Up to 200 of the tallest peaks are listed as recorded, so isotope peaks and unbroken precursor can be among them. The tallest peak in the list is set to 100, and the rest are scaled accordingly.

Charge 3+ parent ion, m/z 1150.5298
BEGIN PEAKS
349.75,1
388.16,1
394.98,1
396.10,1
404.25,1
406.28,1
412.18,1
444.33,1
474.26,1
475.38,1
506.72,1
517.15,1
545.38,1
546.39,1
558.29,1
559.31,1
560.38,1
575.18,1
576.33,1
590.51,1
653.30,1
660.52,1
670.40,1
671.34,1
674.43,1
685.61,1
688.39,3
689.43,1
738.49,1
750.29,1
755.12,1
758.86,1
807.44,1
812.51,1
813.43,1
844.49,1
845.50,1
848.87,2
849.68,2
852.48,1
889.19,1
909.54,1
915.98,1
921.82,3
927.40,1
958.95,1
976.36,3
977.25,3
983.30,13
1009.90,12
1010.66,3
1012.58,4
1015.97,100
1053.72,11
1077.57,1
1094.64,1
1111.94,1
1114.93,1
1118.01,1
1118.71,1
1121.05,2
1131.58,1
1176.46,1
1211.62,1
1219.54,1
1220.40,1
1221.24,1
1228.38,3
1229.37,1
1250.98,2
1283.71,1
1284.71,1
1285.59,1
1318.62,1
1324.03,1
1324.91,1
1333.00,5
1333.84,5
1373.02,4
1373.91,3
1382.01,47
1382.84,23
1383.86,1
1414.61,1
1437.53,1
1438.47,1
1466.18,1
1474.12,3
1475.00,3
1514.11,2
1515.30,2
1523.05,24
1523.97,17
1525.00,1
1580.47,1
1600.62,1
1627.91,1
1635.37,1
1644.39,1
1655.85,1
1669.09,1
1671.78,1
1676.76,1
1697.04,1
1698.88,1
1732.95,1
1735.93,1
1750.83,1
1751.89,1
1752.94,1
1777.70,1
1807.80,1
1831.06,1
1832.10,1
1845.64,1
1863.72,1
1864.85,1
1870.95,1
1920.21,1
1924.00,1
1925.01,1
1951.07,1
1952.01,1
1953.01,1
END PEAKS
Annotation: 1012.58 y10, 1228.38 y23 2+, 1382.01 y26 2+, 921.82 y26 3+, 983.30 y28 3+, 1523.05 y29 2+, 688.39 b6, 1009.90 y29-H2O 3+ or y29-NH3 3+, 689.43 b6 isotope
Best hit: EYIPGQPPLSQSSDSS(+79.97)PTRNSEPAGLETPEAK
Confidence: weak
Could also be: EYIPGQPPLSQSSDS(+79.97)SPTRNSEPAGLETPEAK (very weak); EYIPGQPPLS(+79.97)QSSDSSPTRNSEPAGLETPEAK (very weak); EYIPGQPPLSQSS(+79.97)DSSPTRNSEPAGLETPEAK (very weak)
Localization is not certain.
Neutral mass: 3448.568 Da

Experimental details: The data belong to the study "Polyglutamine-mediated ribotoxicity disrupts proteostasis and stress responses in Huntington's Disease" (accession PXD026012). Species in the dataset: Homo sapiens and Mus musculus. Conditions of this sample: method: CID, ion trap MS/MS peak list (MaxQuant). Protease used: trypsin. Fragment masses are of low resolution, good to about 0.5 m/z.